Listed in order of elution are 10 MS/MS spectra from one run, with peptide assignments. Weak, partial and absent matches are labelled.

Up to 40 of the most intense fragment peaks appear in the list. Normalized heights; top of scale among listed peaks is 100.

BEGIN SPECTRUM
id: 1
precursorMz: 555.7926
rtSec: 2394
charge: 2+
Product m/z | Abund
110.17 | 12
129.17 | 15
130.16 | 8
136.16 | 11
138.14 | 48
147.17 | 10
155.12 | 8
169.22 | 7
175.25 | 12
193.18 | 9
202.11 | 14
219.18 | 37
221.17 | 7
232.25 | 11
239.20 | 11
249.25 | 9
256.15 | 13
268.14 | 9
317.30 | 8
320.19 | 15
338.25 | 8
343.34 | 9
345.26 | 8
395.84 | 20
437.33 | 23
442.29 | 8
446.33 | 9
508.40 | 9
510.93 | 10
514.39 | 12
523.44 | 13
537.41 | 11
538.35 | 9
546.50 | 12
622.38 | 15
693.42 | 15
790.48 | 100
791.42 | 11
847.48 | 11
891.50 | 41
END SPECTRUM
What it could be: not identified

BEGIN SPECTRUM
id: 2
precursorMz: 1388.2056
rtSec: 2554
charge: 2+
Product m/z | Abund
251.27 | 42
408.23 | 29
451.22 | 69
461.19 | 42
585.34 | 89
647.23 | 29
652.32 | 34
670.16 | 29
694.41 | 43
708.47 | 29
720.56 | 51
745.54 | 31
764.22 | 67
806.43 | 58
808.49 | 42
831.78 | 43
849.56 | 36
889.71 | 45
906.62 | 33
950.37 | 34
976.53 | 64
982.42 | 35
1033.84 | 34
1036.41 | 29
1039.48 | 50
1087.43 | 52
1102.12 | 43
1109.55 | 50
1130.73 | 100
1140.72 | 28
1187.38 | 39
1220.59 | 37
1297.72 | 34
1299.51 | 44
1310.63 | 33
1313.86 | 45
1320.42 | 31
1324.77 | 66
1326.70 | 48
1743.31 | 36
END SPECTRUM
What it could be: unassigned

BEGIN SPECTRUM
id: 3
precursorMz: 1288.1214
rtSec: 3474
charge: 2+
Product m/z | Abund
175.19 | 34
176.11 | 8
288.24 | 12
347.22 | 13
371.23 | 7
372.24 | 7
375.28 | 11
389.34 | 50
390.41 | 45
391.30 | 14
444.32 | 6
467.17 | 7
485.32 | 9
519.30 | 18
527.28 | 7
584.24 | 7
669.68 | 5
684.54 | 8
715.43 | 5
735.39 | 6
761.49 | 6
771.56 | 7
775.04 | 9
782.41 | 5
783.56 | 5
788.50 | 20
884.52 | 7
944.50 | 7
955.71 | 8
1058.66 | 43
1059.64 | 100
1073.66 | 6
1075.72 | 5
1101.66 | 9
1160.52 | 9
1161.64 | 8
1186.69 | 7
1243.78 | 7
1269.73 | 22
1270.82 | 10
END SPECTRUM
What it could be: no reliable match

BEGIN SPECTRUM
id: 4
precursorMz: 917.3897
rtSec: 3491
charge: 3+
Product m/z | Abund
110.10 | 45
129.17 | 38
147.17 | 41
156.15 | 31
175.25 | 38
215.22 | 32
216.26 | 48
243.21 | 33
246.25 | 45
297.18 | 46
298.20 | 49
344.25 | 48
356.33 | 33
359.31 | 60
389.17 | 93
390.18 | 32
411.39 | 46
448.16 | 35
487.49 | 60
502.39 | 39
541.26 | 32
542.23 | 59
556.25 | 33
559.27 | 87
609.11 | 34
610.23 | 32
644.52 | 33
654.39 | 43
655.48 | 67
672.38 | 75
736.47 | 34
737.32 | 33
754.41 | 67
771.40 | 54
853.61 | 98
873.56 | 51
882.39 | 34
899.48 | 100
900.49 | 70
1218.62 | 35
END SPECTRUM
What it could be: none found

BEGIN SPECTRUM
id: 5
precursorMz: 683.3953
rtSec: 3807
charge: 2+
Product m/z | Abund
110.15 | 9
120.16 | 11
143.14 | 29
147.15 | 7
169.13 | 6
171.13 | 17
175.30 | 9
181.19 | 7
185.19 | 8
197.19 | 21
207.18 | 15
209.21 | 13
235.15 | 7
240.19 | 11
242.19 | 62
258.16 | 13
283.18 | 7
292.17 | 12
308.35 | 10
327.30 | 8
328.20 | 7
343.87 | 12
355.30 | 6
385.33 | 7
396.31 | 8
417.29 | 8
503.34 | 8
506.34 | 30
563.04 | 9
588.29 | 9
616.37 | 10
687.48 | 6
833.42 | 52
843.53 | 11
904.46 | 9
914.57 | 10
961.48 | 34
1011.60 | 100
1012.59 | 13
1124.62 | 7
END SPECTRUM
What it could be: unassigned

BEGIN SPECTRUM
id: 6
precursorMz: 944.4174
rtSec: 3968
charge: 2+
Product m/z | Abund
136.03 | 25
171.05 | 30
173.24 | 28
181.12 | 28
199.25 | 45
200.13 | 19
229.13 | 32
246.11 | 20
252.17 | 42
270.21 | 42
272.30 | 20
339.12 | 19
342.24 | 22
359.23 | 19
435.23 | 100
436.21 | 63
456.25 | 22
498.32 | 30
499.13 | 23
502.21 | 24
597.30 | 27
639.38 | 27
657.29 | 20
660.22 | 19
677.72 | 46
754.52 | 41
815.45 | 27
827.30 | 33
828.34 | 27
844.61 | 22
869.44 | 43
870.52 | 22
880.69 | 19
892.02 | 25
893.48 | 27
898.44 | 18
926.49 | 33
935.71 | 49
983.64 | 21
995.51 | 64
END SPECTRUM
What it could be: unassigned

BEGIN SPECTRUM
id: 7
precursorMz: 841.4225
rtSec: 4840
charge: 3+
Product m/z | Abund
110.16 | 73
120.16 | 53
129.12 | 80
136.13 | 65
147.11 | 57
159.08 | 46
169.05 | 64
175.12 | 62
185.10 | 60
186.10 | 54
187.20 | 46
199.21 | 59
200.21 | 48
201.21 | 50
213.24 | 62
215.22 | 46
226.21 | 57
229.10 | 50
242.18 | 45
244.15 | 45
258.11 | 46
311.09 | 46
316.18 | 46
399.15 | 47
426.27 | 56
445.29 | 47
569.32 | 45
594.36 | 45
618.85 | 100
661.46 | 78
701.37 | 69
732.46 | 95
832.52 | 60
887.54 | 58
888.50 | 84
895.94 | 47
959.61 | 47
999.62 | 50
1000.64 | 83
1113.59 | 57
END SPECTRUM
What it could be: none found

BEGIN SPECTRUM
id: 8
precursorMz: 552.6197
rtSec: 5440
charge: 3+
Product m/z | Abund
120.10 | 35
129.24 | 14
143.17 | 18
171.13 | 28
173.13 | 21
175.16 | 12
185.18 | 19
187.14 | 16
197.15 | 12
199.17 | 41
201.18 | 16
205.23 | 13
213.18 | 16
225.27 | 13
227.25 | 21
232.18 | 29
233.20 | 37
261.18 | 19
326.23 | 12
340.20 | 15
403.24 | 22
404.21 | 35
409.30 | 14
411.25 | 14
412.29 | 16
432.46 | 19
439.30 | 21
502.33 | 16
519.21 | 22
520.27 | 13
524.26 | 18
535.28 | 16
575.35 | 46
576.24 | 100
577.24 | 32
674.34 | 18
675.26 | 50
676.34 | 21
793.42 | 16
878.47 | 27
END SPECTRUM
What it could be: no peptide assigned

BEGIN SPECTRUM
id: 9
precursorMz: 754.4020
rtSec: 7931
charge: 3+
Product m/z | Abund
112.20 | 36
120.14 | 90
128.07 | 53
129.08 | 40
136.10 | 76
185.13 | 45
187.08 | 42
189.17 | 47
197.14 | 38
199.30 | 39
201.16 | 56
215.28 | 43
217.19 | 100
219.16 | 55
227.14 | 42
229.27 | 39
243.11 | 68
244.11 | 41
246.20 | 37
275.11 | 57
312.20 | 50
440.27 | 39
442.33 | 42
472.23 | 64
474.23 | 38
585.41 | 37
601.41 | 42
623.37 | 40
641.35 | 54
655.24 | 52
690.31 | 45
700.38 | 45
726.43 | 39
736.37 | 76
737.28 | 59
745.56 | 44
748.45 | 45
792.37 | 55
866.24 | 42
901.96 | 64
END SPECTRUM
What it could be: no reliable match

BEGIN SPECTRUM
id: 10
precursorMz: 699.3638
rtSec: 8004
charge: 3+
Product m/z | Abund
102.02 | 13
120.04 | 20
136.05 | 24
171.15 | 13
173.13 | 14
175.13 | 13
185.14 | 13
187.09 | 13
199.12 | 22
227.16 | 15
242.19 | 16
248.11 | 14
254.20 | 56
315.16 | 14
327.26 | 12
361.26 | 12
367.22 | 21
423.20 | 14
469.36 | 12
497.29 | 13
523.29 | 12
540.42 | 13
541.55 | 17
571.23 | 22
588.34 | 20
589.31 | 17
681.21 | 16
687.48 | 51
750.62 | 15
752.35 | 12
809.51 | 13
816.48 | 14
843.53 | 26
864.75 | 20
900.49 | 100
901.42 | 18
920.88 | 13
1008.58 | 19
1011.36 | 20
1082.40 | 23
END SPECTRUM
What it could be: no reliable match

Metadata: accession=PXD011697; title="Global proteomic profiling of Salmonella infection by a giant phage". Peptides were generated by digestion with trypsin. The mass spectrometer used for acquisition was Orbitrap Fusion Lumos. Fragment tolerance: 0.5 m/z.